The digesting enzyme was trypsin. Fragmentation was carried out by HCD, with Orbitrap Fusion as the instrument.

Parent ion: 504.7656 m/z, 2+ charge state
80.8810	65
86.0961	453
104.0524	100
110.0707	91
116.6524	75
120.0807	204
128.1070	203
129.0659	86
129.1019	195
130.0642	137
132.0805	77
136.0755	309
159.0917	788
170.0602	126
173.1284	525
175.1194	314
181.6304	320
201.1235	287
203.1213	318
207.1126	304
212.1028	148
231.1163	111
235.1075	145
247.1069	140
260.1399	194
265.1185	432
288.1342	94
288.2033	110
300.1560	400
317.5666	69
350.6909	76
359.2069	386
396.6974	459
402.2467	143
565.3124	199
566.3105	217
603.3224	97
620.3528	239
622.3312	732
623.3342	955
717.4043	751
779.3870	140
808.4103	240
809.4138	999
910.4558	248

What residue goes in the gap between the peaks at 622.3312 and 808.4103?
With a residue mass of 186.0793, tryptophan (W) matches the gap of 186.0791.

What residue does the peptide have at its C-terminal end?
R, that is, arginine.

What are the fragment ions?
| m/z | ion |
|---|---|
| 86.0961 | L/I immonium |
| 136.0755 | Y immonium |
| 159.0917 | W immonium |
| 173.1284 | a2 |
| 175.1194 | y1 |
| 201.1235 | b2 |
| 359.2069 | a3 |
| 402.2467 | y3 |
| 565.3124 | y4 |
| 622.3312 | y5 |
| 808.4103 | y6 |

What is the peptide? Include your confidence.
VTWGYINR [very strong]

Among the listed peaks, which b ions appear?
b2.

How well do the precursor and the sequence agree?
From the calculated m/z, 504.7667, an error of -2.2 ppm follows.

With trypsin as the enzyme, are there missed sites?
Count: 0.

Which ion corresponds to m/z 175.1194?
m/z 175.1194 is assigned as y1, that is, the last residue (R), charge 1+.